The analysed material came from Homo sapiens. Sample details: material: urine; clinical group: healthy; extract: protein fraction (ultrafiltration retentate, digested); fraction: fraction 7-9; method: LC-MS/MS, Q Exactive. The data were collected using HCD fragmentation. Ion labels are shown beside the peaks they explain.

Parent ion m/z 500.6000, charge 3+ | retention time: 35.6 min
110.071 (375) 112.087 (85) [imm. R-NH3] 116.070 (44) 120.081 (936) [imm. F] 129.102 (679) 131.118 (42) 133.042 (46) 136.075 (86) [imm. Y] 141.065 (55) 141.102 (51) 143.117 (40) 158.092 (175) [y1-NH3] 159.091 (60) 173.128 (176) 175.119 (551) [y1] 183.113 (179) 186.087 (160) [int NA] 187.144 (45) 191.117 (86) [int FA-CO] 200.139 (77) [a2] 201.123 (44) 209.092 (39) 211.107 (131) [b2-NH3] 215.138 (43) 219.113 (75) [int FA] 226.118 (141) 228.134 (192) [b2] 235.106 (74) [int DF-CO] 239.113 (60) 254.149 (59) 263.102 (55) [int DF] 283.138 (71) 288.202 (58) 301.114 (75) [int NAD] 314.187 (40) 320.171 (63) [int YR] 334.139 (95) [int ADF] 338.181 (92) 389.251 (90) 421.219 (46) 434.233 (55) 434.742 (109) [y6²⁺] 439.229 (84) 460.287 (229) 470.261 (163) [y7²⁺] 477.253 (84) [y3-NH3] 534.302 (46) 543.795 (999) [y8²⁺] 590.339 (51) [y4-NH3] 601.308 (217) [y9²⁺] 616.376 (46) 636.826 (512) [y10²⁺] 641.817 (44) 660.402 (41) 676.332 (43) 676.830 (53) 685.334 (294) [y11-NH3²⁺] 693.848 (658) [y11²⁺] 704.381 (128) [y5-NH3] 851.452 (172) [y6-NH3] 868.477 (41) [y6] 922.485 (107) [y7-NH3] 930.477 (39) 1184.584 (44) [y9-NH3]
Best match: INADFAFNLYRR [90%]
Mods: none; Molecular formula: C69H102N20O18; Theoretical neutral mass: 1498.7681 Da; Matched intensity: 67%; Bond coverage: 7 of 11; Source protein: Thyroxine-binding globulin (SERPINA7, P05543); Residues: 45-56; Protein's organism: Homo sapiens